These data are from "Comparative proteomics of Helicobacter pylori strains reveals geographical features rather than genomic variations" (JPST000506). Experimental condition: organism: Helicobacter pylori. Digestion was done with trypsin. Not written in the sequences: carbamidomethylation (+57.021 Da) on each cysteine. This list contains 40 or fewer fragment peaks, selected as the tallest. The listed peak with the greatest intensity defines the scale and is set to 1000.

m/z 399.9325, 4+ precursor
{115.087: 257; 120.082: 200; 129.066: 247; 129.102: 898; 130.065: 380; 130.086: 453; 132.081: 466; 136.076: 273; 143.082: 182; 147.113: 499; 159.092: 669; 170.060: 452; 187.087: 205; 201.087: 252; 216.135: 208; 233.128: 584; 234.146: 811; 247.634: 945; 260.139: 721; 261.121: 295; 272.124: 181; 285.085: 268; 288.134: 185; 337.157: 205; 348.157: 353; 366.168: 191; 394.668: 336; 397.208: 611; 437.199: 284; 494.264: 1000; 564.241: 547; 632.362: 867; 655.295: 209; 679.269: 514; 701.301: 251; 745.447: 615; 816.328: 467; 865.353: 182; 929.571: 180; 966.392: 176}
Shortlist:
#1 TWDERYDHPYSK [99%]
PTMs: none | Formula: C72H97N19O23 | Theoretical neutral mass: 1595.7005 Da | Error: +0.3 ppm | Matched intensity: 58% | Bonds covered: 6 of 11 | Source protein: NADH-quinone oxidoreductase subunit N (nuoN, A0AAE7TRH1) | Location: 359-370 | Residues the ladder does not order: T1-W2, D3-D7
Peaks accounted for: y1-H2O at 129.102, y1-NH3 at 130.086, immonium Y at 136.076, y1 at 147.113, immonium W at 159.092, y2-H2O at 216.135, int(PY-CO) at 233.128, y2 at 234.146, y4++ at 247.634, a2 at 260.139, int(PY) at 261.121, b2 at 288.134, int(PYS) at 348.157, y3 at 397.208, y10+++ at 437.199, y4 at 494.264, int(DERY) at 564.241, y10++ at 655.295, b7 at 966.392